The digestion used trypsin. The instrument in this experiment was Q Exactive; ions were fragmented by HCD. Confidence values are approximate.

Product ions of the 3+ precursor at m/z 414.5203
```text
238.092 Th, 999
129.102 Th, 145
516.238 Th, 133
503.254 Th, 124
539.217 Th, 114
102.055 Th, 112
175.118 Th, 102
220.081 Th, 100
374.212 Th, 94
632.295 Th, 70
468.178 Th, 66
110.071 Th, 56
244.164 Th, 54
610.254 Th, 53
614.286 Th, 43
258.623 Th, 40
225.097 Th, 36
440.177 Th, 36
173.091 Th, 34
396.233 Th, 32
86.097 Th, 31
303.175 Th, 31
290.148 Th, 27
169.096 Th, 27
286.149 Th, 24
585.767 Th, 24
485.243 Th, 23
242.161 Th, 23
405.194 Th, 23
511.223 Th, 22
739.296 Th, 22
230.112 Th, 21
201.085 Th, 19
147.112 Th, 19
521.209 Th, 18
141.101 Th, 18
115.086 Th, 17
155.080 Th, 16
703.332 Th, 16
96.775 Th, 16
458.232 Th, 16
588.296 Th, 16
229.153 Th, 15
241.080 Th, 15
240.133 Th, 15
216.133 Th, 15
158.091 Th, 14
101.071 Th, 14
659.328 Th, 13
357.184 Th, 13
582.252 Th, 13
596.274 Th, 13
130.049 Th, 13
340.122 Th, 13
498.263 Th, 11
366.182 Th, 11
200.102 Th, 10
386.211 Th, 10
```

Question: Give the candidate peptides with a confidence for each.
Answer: SHDGAAAEEAQR [high, 99%]

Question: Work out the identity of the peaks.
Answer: y1 +R (175.118); y2 +Q (303.175); y3 +A (374.212); y4 +E (503.254); y5 +E (632.295); y6 +A (703.332); b2 +SH (225.097); b3 +D (340.122); b5 +GA (468.178); b6 +A (539.217); b7 +A (610.254); b8 +E (739.296); y1-17 (158.091); y2-17 (286.149); y3-17 (357.184); y4-18 (485.243); y5-18 (614.286); b6-18 (521.209); a6 (511.223); GAA internal (200.102); imm. Q (101.071); imm. E (102.055); imm. H (110.071)